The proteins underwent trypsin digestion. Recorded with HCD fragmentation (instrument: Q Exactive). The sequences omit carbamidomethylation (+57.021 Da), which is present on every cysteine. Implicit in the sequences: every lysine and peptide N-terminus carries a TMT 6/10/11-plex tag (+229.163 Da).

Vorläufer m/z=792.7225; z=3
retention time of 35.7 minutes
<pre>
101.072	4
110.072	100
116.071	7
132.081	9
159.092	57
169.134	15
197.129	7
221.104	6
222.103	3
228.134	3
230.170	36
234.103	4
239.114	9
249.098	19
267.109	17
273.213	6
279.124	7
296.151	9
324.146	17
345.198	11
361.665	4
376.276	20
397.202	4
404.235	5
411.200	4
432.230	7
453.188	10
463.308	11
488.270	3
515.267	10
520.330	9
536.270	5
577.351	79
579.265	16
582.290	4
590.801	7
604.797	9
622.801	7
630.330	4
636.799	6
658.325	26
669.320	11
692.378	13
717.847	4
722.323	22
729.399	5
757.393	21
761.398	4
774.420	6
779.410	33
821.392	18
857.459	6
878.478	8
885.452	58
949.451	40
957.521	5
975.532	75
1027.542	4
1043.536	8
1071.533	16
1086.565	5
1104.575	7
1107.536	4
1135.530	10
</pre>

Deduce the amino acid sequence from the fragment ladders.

The precursor at m/z 792.7225 with charge 3+ has a neutral mass of 2375.146 Da.

y series, C-terminal residue first, counted from water plus a proton (19.018):
y1 376.276: +357.258 = K(+229.16)
y2 463.308: +87.032 = S
y3 520.330: +57.022 = G
y4 577.351: +57.021 = G
y5 692.378: +115.027 = D
y6 779.410: +87.032 = S
y7 878.478: +99.068 = V
y8 975.532: +97.054 = P
y9 1104.575: +129.043 = E
MH+ exceeds the last y ion by 1271.58, corresponding to residues left unassigned

b ladder as read from the N-terminus, with a proton (1.007) as the base:
b1 345.198: +344.191 = D with the terminal +229.16
b2 432.230: +87.032 = S
b3 579.265: +147.035 = M(+15.99)
b4 722.323: +143.058 = E(+14.02)
b5 821.392: +99.069 = V
b6 949.451: +128.059 = Q
b7 1135.530: +186.079 = W

Across the two ladders, b 1135.530 to the complement of y 1104.575: 137.06 = H

Peptide match DSM[Oxidation]E[Methyl]VQWHEPVSDGGSK; calc. mass 2375.147 Da.

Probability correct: 90%
Ions assigned: 376.276 = y1, 463.308 = y2, 520.330 = y3, 577.351 = y4, 692.378 = y5, 779.410 = y6, 878.478 = y7, 975.532 = y8, 488.270 = y8 2+, 1104.575 = y9, 345.198 = b1, 432.230 = b2, 579.265 = b3, 722.323 = b4, 821.392 = b5, 949.451 = b6, 1135.530 = b7, 636.799 = b8 2+, 761.398 = y6-H2O, 957.521 = y8-H2O, 1086.565 = y9-H2O, 515.267 = b3-CH4SO, 658.325 = b4-CH4SO, 757.393 = b5-CH4SO, 885.452 = b6-CH4SO, 1071.533 = b7-CH4SO, 404.235 = a2, 1107.536 = a7, 169.134 = int. PV-CO, 197.129 = int. PV, 228.134 = int. VQ, 239.114 = int. HE-CO, 249.098 = int. HE-H2O, 267.109 = int. HE, 296.151 = int. WH-CO, 324.146 = int. WH, 453.188 = int. WHE, 101.072 = imm(Q), 110.072 = imm(H), 159.092 = imm(W), 230.170 = whole tag